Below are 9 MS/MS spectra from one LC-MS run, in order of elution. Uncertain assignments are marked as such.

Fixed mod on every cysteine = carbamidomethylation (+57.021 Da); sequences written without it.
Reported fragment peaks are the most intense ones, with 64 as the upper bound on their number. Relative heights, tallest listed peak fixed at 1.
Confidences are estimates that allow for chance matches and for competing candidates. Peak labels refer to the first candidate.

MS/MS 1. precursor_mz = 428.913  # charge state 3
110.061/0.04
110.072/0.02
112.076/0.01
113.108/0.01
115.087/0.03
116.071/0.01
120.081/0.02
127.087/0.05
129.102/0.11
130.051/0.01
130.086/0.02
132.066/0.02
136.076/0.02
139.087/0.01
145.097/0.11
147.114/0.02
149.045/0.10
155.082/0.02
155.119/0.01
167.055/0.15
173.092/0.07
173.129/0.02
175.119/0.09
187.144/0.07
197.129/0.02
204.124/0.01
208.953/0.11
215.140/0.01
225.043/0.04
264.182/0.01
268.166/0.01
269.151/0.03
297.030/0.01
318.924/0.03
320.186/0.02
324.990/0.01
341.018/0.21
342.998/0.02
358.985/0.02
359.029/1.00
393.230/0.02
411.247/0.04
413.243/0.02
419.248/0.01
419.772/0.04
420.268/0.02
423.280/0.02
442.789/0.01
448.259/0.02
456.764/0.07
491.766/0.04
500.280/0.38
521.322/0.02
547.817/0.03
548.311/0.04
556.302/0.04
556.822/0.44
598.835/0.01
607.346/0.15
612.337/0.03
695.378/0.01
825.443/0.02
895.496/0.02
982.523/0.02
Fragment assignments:
ion	m/z
y1+ +R	175.12
y3+ +MI	419.25
y4+ +H	556.30
y6++ +IR	413.24
y7++ +S	456.76
y8++ +S	500.28
y9++ +L	556.82
y10++ +T	607.35
b2+ +AT	173.09
y5-NH3+	695.38
y7-NH3+	895.50
y8-NH3+	982.52
y8-NH3++	491.77
y9-H2O++	547.82
y9-NH3++	548.31
y10-NH3++	598.84
b2-H2O+	155.08
b3-H2O+	268.17
a2+	145.10
H immonium	110.07
Shortlist: {"ATLSSIRHMIR": 0.99}
Mods: none

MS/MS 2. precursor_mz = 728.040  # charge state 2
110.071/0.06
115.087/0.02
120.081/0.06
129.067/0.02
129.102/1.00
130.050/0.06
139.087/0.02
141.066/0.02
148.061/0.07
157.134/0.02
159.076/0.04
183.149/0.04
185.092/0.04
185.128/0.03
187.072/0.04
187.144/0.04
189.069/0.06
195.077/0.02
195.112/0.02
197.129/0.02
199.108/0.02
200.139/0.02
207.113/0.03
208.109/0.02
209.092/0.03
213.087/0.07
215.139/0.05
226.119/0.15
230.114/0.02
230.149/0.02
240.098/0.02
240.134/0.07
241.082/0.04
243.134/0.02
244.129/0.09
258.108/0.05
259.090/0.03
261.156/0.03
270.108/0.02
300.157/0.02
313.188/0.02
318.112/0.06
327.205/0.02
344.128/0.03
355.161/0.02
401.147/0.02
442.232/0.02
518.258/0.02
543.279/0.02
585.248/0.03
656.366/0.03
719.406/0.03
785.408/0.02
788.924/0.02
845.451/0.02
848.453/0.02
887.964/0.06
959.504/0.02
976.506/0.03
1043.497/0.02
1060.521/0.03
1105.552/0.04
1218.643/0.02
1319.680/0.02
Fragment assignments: -
Shortlist: no reliable match

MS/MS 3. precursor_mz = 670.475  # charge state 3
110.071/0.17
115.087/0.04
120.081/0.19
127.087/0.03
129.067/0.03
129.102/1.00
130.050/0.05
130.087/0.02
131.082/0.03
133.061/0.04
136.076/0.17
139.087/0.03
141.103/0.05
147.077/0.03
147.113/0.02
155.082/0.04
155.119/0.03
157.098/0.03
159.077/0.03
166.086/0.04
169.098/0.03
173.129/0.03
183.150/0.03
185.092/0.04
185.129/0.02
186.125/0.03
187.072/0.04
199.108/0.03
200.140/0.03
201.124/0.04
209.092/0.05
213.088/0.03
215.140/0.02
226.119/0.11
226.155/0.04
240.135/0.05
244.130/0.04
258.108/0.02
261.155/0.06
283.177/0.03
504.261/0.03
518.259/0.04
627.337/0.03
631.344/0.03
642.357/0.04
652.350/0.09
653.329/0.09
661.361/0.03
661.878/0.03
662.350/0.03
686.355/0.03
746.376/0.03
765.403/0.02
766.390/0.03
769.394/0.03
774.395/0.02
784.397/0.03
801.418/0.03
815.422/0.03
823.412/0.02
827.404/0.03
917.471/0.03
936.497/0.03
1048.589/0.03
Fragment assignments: -
Shortlist: no confident match

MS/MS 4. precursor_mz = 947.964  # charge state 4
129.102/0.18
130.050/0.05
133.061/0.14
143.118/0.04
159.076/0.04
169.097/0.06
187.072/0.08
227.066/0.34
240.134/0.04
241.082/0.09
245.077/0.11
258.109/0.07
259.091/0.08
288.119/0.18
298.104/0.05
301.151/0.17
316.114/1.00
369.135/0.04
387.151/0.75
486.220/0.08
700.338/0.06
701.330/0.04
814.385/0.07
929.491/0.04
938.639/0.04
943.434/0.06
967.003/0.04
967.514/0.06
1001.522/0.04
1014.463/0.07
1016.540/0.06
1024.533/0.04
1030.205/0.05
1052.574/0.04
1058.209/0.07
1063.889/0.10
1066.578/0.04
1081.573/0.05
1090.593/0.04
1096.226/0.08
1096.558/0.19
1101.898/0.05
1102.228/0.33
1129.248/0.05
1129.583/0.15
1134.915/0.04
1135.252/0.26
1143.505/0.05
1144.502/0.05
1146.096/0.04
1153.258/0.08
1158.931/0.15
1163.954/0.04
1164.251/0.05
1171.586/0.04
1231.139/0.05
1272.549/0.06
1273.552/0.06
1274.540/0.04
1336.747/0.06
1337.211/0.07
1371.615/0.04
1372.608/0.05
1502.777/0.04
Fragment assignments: -
Shortlist: no confident match

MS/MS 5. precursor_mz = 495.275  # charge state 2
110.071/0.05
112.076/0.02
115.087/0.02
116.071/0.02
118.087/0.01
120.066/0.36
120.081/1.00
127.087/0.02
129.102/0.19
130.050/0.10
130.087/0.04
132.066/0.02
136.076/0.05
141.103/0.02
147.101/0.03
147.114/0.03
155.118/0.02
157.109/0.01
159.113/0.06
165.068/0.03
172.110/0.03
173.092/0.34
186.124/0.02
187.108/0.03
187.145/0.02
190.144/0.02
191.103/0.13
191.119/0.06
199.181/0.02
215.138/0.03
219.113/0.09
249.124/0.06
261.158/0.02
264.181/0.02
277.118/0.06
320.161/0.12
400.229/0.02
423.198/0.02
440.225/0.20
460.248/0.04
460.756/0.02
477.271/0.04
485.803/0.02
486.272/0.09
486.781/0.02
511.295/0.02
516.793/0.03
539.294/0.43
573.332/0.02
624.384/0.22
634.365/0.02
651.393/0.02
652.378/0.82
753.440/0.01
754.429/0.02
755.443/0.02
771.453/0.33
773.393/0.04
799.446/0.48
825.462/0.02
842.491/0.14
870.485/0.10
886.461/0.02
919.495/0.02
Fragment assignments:
ion	m/z
y1+ +T	120.07
y2+ +A	191.10
b4+	440.23
b5+ +V	539.29
b6+ +I	652.38
b7+ +F	799.45
b7++	400.23
b8+ +A	870.49
y2-H2O+	173.09
y3-H2O+	320.16
b4-NH3+	423.20
b6-H2O+	634.37
a5+	511.30
a6+	624.38
a7+	771.45
a8+	842.49
precursor-H2O++	486.27
internal FA-CO	191.12
internal FA	219.11
internal IF	261.16
F immonium	120.08
Shortlist: {"RPADVIFAT": 0.95}
Mods: none

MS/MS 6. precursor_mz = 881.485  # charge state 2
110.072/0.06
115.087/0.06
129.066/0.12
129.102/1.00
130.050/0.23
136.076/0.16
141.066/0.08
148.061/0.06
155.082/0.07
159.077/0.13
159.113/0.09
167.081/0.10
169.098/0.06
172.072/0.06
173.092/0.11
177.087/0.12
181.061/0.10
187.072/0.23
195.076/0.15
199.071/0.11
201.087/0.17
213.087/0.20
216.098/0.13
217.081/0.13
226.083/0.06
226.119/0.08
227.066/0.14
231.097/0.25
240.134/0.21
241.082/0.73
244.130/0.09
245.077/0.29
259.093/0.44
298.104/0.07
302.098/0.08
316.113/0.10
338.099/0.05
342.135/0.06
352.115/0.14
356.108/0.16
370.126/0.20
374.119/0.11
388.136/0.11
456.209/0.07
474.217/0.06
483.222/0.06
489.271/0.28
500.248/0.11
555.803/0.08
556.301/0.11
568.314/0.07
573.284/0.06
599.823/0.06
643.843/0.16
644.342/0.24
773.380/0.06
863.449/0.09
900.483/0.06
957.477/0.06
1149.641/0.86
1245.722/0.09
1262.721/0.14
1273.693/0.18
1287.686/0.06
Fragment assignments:
ion	m/z
y4+	489.27
y11+	1149.64
y12+ +I	1262.72
b2+ +SQ	216.10
b5+ +GNL	500.25
b13+	1273.69
b2-NH3+	199.07
b5-NH3+	483.22
internal APA	240.13
Y immonium	136.08
Shortlist: {"SQGNLIPARPAPAPPLY": 0.75, "other": 0.25}

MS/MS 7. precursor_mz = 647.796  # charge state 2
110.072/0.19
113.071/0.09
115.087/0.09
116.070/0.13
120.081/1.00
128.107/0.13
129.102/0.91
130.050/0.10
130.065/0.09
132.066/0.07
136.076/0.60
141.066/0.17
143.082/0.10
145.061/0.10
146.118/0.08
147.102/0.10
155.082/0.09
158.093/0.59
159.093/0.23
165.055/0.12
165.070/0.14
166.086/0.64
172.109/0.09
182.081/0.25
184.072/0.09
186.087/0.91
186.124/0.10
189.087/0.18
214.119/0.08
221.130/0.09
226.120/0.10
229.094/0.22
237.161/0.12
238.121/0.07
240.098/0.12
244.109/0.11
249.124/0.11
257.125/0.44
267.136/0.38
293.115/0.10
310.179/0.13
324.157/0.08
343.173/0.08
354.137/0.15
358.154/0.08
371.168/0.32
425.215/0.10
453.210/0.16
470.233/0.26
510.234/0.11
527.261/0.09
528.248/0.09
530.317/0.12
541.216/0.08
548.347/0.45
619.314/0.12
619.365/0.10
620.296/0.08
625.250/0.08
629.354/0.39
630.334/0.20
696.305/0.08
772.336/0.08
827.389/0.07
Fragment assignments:
ion	m/z
y1+ +F	166.09
y2+ +T	267.14
b2+ +NA	186.09
b3+ +A	257.13
b4+ +N	371.17
b5+ +V	470.23
b6+ +G	527.26
b8+ +WN	827.39
y2-H2O+	249.12
b3-NH3+	240.10
b4-NH3+	354.14
b5-NH3+	453.21
b6-NH3+	510.23
b7-NH3+	696.31
a2+	158.09
a4+	343.17
internal AA-CO	115.09
internal AA	143.08
internal NV-CO	186.12
internal ST	189.09
internal NV	214.12
internal NN	229.09
internal GW	244.11
internal GWN	358.15
F immonium	120.08
W immonium	159.09
Shortlist: {"NAANVGWNNSTF": 0.99}
Mods: none

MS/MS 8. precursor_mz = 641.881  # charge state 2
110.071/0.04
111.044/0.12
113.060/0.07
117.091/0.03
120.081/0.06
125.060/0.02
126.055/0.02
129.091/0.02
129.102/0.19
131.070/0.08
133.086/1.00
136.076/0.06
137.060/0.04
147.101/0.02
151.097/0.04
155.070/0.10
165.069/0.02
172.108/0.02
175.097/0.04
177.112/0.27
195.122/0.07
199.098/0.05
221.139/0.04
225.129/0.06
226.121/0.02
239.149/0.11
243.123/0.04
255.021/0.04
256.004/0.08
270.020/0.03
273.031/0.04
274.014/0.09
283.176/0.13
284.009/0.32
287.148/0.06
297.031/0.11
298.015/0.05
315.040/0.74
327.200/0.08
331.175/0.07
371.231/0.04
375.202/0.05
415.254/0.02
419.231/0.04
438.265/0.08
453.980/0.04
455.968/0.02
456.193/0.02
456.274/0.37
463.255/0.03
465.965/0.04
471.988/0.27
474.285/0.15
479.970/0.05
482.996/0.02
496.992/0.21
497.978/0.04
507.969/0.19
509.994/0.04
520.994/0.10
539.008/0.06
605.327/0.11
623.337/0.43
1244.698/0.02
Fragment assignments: -
Shortlist: unidentified

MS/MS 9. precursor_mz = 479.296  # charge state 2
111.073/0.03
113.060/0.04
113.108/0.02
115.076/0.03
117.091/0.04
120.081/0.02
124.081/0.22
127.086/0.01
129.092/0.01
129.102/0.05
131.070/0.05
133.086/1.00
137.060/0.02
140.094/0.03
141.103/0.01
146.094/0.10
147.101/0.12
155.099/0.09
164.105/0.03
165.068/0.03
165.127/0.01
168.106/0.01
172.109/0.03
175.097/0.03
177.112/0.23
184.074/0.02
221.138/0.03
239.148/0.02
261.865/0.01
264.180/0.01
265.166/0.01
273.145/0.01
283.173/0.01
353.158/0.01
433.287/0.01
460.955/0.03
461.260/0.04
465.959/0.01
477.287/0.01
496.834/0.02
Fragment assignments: -
Shortlist: no reliable match

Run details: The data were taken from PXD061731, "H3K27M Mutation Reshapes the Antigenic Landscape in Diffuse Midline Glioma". The sample was sourced from Homo sapiens. The study asks how the H3K27M histone mutation shapes HLA class I peptide presentation in paediatric diffuse midline glioma. Patient-derived H3K27M-mutant cell lines and isogenic lines with the mutant allele knocked out were profiled by immunopeptidomics, basal and after IFN-gamma stimulation. This subset holds the untreated BT245 parental and knockout samples, each as two acetonitrile fraction pools. Sample details: strain: BT245; material: cells; genotype: H3K27M knockout (mutant H3F3A allele disrupted); health: diffuse midline glioma, H3K27-altered; treatment: untreated; medium: tumour stem medium; extract: HLA class I immunoprecipitation (W6/32). Enzyme: none (no digestion step). The fragmentation method was HCD, and the measurements were made on Orbitrap Exploris 480.